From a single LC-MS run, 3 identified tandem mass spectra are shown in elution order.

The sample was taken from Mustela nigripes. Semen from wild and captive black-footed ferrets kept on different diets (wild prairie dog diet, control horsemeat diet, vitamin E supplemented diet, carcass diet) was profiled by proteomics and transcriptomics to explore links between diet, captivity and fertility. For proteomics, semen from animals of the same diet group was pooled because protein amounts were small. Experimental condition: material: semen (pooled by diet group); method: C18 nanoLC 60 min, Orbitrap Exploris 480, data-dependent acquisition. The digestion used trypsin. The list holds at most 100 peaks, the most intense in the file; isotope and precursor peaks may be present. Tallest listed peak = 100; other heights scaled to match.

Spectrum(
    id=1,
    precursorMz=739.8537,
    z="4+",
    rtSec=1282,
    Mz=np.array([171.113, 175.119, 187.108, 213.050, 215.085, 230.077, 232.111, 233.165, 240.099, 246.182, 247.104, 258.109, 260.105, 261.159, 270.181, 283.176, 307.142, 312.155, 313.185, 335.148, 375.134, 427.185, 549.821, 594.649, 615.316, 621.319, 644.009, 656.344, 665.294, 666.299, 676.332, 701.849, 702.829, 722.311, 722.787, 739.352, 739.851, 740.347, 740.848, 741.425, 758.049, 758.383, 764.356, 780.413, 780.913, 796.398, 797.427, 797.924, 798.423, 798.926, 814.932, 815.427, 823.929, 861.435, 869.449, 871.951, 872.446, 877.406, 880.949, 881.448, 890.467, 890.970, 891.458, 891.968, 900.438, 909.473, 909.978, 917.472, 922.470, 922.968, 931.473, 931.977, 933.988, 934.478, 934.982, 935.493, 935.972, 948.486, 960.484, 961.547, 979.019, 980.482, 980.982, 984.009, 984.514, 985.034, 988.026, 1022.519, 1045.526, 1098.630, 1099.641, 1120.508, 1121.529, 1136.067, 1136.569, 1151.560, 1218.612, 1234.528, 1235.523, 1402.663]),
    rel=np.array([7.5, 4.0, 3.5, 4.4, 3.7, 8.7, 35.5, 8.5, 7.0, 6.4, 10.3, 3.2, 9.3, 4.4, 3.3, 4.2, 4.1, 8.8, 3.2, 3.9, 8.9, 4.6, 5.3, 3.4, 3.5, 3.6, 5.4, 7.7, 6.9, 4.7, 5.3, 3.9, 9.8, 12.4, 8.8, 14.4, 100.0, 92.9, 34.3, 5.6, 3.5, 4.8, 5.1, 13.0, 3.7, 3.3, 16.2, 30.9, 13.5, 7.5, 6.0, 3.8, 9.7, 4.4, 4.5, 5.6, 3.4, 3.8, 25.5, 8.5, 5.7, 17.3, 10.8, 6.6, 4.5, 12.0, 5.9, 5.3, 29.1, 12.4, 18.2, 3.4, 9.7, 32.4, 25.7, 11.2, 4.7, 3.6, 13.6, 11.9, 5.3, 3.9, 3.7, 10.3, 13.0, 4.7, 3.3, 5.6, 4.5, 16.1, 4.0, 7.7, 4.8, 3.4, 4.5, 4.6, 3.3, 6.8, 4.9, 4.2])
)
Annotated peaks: 739.851 (precursor++++); 232.111 (a2); 960.484 (y8); 260.105 (b2); 375.134 (b3); 1120.508 (y9); 665.294 (y5); 764.356 (y6); 666.299 (y5 isotope); 1136.569 (y20++ isotope); 861.435 (y23+++); 1402.663 (y12); 307.142 (y2); 701.849 (y12++); 1136.067 (y20++)
Matches:
1. C[Carbamidomethyl]VDPVDPSKPVM[Oxidation]VNPGKC[Carbamidomethyl]PVVTEQC[Carbamidomethyl]K (90%)
Modifications: carbamidomethylation on C1, oxidation on M12, carbamidomethylation on C18 and carbamidomethylation on C25
Elemental formula: C124H206N34O41S4
Error: -3.6 ppm
Explained intensity: 21%

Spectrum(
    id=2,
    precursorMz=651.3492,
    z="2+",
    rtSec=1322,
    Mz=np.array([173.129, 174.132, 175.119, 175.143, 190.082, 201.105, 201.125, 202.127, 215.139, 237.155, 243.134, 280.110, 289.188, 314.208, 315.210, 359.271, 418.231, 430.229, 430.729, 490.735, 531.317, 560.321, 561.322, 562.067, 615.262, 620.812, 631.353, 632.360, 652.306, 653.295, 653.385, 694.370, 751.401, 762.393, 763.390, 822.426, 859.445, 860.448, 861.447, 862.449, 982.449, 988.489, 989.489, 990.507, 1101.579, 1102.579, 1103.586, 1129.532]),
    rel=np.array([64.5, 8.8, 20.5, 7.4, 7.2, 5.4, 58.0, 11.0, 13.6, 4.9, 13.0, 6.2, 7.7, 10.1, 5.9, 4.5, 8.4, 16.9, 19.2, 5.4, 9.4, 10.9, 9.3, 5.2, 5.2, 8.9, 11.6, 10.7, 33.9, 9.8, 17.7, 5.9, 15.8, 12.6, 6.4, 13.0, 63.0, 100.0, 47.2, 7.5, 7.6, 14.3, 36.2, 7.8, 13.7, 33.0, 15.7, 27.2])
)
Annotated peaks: 173.129 (a2); 859.445 (y8); 201.125 (b2); 175.119 (y1); 430.229 (y8++); 988.489 (y9); 1101.579 (y10); 215.139 (internal-IE-CO); 243.134 (internal-IE); 762.393 (y7); 631.353 (y6); 202.127 (b2 isotope); 560.321 (y5); 314.208 (b3); 174.132 (a2 isotope); 763.390 (y7 isotope)
Matches:
1. TVIEPMASQGLR (99%)
Modifications: none
Elemental formula: C55H96N16O18S
Error: +2.2 ppm
Explained intensity: 41%

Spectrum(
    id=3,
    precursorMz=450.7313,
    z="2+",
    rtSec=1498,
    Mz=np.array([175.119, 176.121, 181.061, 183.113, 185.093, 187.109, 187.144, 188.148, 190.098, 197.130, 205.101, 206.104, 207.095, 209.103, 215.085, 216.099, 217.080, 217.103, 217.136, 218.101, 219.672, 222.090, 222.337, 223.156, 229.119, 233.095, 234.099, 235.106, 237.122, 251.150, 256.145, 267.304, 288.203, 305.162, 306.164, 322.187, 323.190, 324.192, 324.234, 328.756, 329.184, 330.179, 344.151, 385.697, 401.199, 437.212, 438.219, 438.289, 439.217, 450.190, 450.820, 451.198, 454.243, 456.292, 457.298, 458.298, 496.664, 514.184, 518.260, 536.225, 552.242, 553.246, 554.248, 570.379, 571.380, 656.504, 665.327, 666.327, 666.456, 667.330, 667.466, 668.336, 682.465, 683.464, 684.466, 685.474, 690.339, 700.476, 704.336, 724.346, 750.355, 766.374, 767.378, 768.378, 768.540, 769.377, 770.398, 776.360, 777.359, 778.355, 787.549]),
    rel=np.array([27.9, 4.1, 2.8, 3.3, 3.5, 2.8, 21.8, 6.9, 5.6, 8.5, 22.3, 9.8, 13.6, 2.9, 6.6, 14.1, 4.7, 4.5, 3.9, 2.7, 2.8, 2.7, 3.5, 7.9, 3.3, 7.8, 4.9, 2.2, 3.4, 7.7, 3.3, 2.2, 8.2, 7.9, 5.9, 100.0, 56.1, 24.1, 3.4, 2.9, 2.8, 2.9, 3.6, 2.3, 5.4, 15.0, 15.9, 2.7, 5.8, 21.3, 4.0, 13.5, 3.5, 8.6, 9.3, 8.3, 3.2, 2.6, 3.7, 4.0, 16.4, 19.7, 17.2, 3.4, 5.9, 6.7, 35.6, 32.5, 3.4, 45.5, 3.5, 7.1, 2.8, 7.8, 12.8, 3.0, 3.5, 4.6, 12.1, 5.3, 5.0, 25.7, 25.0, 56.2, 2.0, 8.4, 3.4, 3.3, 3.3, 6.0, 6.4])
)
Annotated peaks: 175.119 (y1); 704.336 (y5); 197.130 (b2); 288.203 (y2); 401.199 (y6++); 176.121 (y1 isotope); 518.260 (y4)
Matches:
1. VPWDDLR (90%)
Modifications: none
Elemental formula: C41H61N11O12
Error: -2.3 ppm
Explained intensity: 7%
Protein: Dynein axonemal heavy chain 17 (DNAH17, A0A8U0NR89)